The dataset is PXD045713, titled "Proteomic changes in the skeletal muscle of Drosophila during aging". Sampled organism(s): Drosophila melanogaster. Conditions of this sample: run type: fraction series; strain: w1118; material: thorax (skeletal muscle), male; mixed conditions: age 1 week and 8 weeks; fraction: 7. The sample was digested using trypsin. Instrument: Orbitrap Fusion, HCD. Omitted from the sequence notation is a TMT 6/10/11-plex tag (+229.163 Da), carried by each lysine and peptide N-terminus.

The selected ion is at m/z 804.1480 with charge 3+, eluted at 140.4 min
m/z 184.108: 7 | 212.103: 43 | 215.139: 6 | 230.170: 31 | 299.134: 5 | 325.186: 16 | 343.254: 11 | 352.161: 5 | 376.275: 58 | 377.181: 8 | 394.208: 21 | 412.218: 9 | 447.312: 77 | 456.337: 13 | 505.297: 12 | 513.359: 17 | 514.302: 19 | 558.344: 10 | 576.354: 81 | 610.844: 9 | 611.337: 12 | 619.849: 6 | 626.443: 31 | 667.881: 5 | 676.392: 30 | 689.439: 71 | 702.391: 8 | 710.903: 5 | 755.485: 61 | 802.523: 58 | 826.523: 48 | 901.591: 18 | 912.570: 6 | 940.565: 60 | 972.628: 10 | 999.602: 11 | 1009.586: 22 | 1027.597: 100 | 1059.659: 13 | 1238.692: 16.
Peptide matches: {"LLGLEANSPNLSAVLLEAK": "very high"}
Modifications: only the fixed ones | Calculated monoisotopic mass: 2409.4249 Da | Error: -1.1 ppm | Precursor neutral mass: 2409.422 Da | Order not fixed by the main ion series: P9-N10
Fragment ions:
| m/z | ion |
|---|---|
| 184.108 | int PN-CO |
| 212.103 | int PN |
| 230.170 | whole tag |
| 299.134 | int NSP |
| 325.186 | int PNL |
| 343.254 | b1 |
| 376.275 | y1 |
| 412.218 | int SPNL |
| 447.312 | y2 |
| 456.337 | b2 |
| 513.359 | b3 |
| 558.344 | y3-H2O |
| 576.354 | y3 |
| 626.443 | b4 |
| 689.439 | y4 |
| 755.485 | b5 |
| 802.523 | y5 |
| 826.523 | b6 |
| 901.591 | y6 |
| 912.570 | a7 |
| 940.565 | b7 |
| 972.628 | y7 |
| 999.602 | a8 |
| 1009.586 | b8-H2O |
| 1027.597 | b8 |
| 1059.659 | y8 |
| 1238.692 | b10 |